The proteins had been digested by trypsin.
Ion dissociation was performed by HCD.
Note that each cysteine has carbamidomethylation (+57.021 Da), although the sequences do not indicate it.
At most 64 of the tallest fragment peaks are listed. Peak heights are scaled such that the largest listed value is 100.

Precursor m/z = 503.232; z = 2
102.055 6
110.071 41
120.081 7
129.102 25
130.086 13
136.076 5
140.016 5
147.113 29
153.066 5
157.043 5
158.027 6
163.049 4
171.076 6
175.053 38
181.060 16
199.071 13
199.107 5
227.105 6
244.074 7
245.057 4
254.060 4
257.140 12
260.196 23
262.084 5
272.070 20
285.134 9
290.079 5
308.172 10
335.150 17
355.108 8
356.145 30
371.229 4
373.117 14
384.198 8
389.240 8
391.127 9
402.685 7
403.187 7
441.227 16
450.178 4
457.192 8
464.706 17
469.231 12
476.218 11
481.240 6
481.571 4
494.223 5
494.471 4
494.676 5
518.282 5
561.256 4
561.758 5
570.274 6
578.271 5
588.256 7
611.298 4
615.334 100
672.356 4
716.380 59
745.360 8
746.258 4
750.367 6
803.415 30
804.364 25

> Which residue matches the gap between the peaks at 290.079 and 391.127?
For a gap of 101.048, the match is threonine (T), with residue mass 101.048.

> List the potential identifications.
[Acetyl]-CSTPEEIK (prob. 0.99)

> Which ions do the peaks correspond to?
y1 147.113; y2 260.196; y3 389.240; y4 518.282; y5 615.334; y5++ 308.172; y6 716.380; y7 803.415; b2 290.079; b3 391.127; b6 746.258; y1-H2O 129.102; y1-NH3 130.086; y3-H2O 371.229; b2-H2O 272.070; b3-H2O 373.117; a1 175.053; a2 262.084; parent-H2O++ 494.223; internal TP 199.107; internal PE 227.105; internal PEE 356.145; internal TPEE 457.192; internal PEEI 469.231; immonium E 102.055

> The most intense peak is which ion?
The ion observed at m/z 615.334 is y5. It represents the last 5 residues (PEEIK), charge 1+.